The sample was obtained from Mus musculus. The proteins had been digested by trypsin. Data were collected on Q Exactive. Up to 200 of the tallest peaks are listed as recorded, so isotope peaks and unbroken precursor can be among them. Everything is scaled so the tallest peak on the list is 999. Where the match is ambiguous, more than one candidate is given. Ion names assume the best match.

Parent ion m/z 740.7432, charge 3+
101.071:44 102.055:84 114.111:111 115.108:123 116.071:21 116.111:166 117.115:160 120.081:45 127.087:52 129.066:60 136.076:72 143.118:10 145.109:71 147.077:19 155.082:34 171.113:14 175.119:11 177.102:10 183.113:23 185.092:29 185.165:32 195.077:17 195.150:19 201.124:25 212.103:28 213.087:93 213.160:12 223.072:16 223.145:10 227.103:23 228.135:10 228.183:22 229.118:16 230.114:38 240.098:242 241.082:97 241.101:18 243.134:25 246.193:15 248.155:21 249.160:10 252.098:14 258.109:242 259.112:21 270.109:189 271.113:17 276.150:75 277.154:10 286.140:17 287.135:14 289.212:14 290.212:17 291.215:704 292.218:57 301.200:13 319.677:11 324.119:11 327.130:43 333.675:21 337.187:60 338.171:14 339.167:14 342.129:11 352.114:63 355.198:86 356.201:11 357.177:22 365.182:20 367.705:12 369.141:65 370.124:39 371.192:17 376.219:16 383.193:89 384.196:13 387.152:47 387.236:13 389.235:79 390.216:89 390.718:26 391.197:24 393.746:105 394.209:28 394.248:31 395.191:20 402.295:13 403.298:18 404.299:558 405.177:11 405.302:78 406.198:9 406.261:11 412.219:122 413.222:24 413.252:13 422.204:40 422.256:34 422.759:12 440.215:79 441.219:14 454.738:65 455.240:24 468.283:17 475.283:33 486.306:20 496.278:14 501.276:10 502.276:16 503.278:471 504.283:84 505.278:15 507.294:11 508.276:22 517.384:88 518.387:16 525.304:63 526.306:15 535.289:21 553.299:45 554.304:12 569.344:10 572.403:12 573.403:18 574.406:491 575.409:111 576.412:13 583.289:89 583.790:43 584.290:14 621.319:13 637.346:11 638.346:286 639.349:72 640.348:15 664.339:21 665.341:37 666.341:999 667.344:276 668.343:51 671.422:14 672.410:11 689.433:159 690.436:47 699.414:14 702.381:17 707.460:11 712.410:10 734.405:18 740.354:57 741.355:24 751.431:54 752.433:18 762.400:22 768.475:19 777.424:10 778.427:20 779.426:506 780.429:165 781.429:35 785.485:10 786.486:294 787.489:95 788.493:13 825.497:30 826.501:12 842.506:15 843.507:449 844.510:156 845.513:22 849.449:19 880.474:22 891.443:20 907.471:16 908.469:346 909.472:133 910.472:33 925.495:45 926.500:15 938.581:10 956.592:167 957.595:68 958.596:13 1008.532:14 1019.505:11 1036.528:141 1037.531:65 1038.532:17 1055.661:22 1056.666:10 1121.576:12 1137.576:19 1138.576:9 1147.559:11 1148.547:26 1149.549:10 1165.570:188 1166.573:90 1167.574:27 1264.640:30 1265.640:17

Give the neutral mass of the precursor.
With 1.00728 as the proton mass, (m/z − 1.00728) × 3 = 2219.208 Da.

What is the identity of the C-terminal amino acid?
Lysine (K).

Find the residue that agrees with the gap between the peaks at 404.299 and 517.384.
Between the peaks lies a gap of 113.085, matching leucine or isoleucine (L/I), for which the residue mass is 113.084.

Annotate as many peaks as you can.
y1 +K(itraq4) = 291.215; y2 +I = 404.299; y3 +L = 517.384; y4 +G = 574.406; y5 +D = 689.433; y6 +P = 786.486; y6^2 = 393.746; y7 +G = 843.507; y7^2 = 422.256; y8 +I = 956.592; y9 +V = 1055.661; b1 +(itraq4)-M = 276.150; b2 +L = 389.235; b3 +N = 503.278; b4 +Y = 666.341; b5 +I = 779.426; b6 +E = 908.469; b7 +Q = 1036.528; b8 +E = 1165.570; b9 +V = 1264.640; y5-H2O = 671.422; y5-NH3 = 672.410; y6-H2O = 768.475; y7-H2O = 825.497; y7-H2O^2 = 413.252; y8-H2O = 938.581; b5-NH3 = 762.400; b6-NH3 = 891.443; b7-NH3 = 1019.505; b8-H2O = 1147.559; b8-NH3 = 1148.547; a1 = 248.155; a3 = 475.283; a4 = 638.346; a5 = 751.431; a6 = 880.474; a7 = 1008.532; a8 = 1137.576; GP-CO internal = 127.087; IG-CO internal = 143.118; GP internal = 155.082; IG internal = 171.113; PD-CO internal = 185.092; VI-CO internal = 185.165; EV-CO internal = 201.124; PD internal = 213.087; VI internal = 213.160; LN internal = 228.135; EV internal = 229.118; EQ-CO internal = 230.114; EQ-H2O internal = 240.098; IE internal = 243.134; YI-CO internal = 249.160; EQ internal = 258.109; GPD internal = 270.109; YI internal = 277.154; DGL internal = 286.140; GPDG internal = 327.130; QEV-H2O internal = 339.167; QEV internal = 357.177; EQE-H2O internal = 369.141; IEQ internal = 371.192; IGPD internal = 383.193; EQE internal = 387.152; LNY internal = 391.197; YIE internal = 406.198; PDGLI internal = 496.278; LNYI internal = 504.283; immonium Q = 101.071; immonium E = 102.055; immonium Y = 136.076; cleaved tag = 145.109; tag reporter = 114.111; tag reporter = 115.108; tag reporter = 116.111; tag reporter = 117.115; EQ-H2O internal isotope = 241.101; EQ internal isotope = 259.112; GPD internal isotope = 271.113; y1 isotope = 292.218; IGPD internal isotope = 384.196; y6^2 isotope = 394.248; y2 isotope = 405.302; y7^2 isotope = 422.759; y3 isotope = 518.387; y4 isotope = 575.409; y4 2nd isotope = 576.412; a4 isotope = 639.349; a4 2nd isotope = 640.348; b4 isotope = 667.344; b4 2nd isotope = 668.343; y5 isotope = 690.436; a5 isotope = 752.433; b5 isotope = 780.429; b5 2nd isotope = 781.429; y6 isotope = 787.489; y6 2nd isotope = 788.493; y7-H2O isotope = 826.501; y7 isotope = 844.510; y7 2nd isotope = 845.513; b6 isotope = 909.472; b6 2nd isotope = 910.472; y8 isotope = 957.595; y8 2nd isotope = 958.596; b7 isotope = 1037.531; b7 2nd isotope = 1038.532; y9 isotope = 1056.666; a8 isotope = 1138.576; b8-NH3 isotope = 1149.549; b8 isotope = 1166.573; b8 2nd isotope = 1167.574; b9 isotope = 1265.640

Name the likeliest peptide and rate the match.
(itraq4)-MLNYIEQEVIGPDGLIK(itraq4)
Confidence in the match: firm, 99%

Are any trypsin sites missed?
No.

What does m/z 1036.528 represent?
m/z 1036.528 = b7; the first 7 residues (MLNYIEQ), charge 1+.